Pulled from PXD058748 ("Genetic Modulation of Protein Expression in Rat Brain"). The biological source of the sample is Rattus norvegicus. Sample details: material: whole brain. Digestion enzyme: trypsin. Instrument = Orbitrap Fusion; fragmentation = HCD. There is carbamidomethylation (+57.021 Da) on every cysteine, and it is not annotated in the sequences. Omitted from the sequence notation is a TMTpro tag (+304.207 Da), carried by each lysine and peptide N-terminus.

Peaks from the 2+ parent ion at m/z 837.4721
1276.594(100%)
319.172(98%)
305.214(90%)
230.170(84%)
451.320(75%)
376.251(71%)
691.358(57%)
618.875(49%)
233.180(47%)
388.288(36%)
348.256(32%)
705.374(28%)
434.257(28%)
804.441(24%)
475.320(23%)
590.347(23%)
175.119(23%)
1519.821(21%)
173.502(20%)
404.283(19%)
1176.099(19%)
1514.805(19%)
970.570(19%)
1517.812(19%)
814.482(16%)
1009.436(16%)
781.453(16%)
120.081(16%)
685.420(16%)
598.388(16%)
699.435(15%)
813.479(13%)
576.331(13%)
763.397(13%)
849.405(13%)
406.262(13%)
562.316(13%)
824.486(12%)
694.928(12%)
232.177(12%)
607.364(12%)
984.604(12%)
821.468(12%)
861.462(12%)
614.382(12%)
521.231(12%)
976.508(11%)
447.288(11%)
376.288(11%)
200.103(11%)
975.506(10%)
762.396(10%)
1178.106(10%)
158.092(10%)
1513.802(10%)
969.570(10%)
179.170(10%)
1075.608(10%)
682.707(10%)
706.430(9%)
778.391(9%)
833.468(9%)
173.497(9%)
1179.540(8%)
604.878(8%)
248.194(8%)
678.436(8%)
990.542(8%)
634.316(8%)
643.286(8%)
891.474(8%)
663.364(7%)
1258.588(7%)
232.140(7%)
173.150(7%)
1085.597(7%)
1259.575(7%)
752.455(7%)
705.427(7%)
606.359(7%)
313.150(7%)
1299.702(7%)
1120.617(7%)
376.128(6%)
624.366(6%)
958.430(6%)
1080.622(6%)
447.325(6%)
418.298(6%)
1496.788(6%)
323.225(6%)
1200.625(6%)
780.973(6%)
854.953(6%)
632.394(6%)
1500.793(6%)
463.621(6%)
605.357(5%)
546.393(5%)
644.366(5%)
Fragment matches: 451.320 -> y1; 598.388 -> y2; 699.435 -> y3; 813.479 -> y4; 969.570 -> y6; 376.251 -> b1; 475.320 -> b2; 590.347 -> b3; 705.374 -> b4; 762.396 -> b5; 861.462 -> b6; 975.506 -> b7; 348.256 -> a1; 447.325 -> a2; 833.468 -> a6; 120.081 -> imm(F); 305.214 -> tag ion; 976.508 -> b7 isotope
Peptide: AVDDGVNTFK
ID confidence: 99%
Chemical formula: C62[13C]14H122N14[15N]4O23
Monoisotopic mass: 1672.9281 Da
Precursor mass error: +0.9 ppm
Bonds covered: 9 of 9
Organism: Rattus norvegicus
Neutral mass: 1672.930 Da
Order not fixed by the main ion series: none
Probably co-isolated: EQELKPGLCSGALSDSGR, 3+, precursor 838.11. Ions: 175.119 -> y1; 232.140 -> y2; 319.172 -> y3; 521.231 -> y5; 562.316 -> b2; 634.316 -> y6; 691.358 -> b3; 804.441 -> b4; 849.405 -> y9; 1009.436 -> y10; 1179.540 -> y12; 1276.594 -> y13